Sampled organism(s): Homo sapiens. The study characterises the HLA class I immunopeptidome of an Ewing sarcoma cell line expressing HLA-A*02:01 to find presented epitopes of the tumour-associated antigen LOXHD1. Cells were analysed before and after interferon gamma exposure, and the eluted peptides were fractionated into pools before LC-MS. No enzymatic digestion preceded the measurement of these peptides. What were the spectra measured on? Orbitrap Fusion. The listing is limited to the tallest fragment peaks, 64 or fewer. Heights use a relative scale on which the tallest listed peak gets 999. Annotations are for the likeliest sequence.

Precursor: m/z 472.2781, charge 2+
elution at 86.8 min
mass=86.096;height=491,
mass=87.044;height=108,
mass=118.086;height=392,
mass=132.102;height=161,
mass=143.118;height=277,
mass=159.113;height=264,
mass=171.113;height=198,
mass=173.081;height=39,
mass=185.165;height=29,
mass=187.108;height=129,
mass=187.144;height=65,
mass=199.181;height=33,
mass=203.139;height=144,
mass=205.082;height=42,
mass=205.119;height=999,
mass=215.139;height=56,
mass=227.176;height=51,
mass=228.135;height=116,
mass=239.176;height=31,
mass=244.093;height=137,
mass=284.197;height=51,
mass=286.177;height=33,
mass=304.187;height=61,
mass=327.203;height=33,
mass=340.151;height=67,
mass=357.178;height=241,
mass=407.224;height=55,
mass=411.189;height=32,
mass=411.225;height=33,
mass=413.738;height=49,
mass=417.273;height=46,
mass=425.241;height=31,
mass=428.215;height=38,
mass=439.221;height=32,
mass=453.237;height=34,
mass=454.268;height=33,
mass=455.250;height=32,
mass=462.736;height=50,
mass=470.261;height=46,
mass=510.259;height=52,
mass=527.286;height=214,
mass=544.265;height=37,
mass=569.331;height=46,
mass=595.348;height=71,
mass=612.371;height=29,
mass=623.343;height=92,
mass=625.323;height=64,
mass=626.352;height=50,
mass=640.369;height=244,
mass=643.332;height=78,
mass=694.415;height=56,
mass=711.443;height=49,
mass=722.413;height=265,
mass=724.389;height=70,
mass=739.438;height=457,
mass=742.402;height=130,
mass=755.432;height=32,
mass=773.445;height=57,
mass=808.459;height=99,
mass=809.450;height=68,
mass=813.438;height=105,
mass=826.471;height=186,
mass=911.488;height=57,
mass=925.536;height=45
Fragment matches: 86.096 immonium L/I, 118.086 y1, 143.118 a2, 171.113 b2, 187.108 y2-18, 205.119 y2, 228.135 int LN, 244.093 int NE, 284.197 b3, 286.177 y3-18, 304.187 y3, 327.203 int VLN, 357.178 int LNE, 417.273 y4, 470.261 int LNEL, 510.259 b5-17, 527.286 b5, 612.371 a6, 623.343 b6-17, 640.369 b6, 643.332 y6-17, 711.443 a7, 722.413 b7-17, 739.438 b7, 755.432 y7-18, 773.445 y7, 808.459 b8-18, 809.450 b8-17, 826.471 b8
Sequence: AVLNELVSV
Certainty: 99%
PTMs: none; Chemical formula: C42H74N10O14; Calculated monoisotopic mass: 942.5386 Da; Error: +3.2 ppm; Share of listed intensity explained: 70%; Source protein: Mitochondrial fission 1 protein (FIS1, Q9Y3D6); Residues: 3-11; Order not shown by the fragments: A1-V2, N4-E5